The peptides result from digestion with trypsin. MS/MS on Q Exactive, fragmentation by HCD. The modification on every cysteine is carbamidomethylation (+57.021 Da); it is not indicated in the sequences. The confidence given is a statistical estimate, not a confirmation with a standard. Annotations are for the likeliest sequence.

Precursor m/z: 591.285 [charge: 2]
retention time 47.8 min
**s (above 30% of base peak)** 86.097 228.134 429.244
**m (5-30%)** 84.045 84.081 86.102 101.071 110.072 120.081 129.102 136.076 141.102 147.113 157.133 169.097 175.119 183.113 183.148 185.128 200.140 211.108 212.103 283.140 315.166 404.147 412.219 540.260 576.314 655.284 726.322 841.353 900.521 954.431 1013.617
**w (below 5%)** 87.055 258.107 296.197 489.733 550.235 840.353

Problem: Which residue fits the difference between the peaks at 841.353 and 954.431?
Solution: The distance between the peaks is 113.078, which fits the residue mass of leucine or isoleucine (L/I), 113.084.

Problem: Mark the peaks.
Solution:
* 86.097 = immonium L/I
* 87.055 = immonium N
* 136.076 = immonium Y
* 175.119 = y1
* 200.140 = a2
* 211.108 = b2-NH3
* 228.134 = b2
* 258.107 = int(AN(deam)A)
* 540.260 = y4
* 655.284 = y5
* 726.322 = y6
* 841.353 = y7
* 954.431 = y8

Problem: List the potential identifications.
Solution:
#1 INIDAN(deam)AMYR (99%)

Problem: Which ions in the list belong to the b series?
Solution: b2.

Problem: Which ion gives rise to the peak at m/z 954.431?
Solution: m/z 954.431 represents y8, namely the last 8 residues (IDANAMYR), charge 1+.

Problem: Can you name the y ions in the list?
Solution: y1, y4, y5, y6, y7 and y8.